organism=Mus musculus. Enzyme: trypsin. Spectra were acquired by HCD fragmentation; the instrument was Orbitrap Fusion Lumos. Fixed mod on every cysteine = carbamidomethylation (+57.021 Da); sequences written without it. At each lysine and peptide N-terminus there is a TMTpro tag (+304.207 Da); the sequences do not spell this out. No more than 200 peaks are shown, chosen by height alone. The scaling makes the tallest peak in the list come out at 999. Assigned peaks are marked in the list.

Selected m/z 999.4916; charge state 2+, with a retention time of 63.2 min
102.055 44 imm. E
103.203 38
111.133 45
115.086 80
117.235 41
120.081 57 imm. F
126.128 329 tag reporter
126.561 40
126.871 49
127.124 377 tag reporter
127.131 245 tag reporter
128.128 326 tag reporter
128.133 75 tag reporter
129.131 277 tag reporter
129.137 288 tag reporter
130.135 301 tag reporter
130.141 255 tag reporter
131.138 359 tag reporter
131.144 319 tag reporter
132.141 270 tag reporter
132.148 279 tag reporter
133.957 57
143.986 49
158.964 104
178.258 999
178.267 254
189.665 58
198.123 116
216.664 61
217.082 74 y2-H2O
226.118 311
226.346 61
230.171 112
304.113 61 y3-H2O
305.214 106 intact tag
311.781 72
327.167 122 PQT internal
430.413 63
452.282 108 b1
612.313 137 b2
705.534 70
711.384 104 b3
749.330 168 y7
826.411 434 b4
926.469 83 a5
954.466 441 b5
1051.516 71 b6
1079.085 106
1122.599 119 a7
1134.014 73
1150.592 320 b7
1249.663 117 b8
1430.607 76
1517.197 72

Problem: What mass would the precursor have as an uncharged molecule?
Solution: That works out to 1996.969 Da: (m/z − 1.00728) × 2.

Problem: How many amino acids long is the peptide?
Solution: 15 residues long.

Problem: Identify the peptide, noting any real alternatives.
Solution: FCVDQPVVPQTTSES
Conf.: confident
Not ruled out: n/a

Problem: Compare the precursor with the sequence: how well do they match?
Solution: By calculation the m/z is 999.4941, which means an error of -2.5 ppm.